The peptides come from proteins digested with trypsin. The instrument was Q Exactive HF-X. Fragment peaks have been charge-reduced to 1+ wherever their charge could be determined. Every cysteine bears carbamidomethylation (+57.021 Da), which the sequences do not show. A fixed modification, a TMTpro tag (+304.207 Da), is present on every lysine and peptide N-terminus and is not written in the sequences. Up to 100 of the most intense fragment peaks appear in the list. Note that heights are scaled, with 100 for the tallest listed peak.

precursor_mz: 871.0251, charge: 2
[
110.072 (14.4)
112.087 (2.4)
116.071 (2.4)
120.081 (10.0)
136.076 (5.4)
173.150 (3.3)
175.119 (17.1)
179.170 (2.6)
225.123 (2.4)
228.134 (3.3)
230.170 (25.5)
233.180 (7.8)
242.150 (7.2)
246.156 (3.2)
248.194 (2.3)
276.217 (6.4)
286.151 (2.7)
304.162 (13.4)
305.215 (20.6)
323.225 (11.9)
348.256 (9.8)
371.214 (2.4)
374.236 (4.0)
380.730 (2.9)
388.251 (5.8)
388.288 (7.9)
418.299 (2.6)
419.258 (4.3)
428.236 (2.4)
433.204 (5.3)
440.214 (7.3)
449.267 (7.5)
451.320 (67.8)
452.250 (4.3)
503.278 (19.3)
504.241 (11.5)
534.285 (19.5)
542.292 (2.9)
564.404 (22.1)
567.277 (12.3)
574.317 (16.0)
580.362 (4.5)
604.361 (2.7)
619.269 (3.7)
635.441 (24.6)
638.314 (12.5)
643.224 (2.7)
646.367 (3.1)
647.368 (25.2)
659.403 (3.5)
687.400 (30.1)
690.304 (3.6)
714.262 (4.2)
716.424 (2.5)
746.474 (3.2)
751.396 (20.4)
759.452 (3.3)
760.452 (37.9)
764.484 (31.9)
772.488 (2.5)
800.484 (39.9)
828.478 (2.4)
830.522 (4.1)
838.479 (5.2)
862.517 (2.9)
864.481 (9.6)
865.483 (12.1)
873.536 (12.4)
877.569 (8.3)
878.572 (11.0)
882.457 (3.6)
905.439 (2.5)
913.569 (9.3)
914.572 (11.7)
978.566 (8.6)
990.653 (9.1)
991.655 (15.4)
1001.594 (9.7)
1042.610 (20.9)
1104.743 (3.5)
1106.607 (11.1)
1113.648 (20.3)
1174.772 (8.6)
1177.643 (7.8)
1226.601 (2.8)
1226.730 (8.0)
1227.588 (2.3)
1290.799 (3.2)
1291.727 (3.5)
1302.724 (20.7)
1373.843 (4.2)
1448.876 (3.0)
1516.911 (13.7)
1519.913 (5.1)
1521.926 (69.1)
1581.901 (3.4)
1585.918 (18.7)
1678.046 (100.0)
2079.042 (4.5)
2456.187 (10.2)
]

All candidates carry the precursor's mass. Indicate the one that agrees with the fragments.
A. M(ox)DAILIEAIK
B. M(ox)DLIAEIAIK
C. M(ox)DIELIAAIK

A
b and y ions matched to peaks: 14 for A, 10 for B and 8 for C.

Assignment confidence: secure
Assignments: y1 at 451.32 | b5-CH4SO at 800.48 | y4 at 764.48 | b4-CH4SO at 687.40 | y3 at 635.44 | y2 at 564.40 | b7-CH4SO at 1042.61 | tag ion at 305.22 | b4 at 751.40 | b8-CH4SO at 1113.65 | b2-CH4SO at 503.28 | b3-CH4SO at 574.32 | b3 at 638.31 | b2 at 567.28 | b7 at 1106.61 | b5 at 864.48 | b6-CH4SO at 913.57 | y6 at 990.65 | y8 at 1174.77 | y5 at 877.57 | b9-CH4SO at 1226.73 | b8 at 1177.64 | b1 at 452.25 | y4-H2O at 746.47 | precursor-NH3²⁺ at 862.52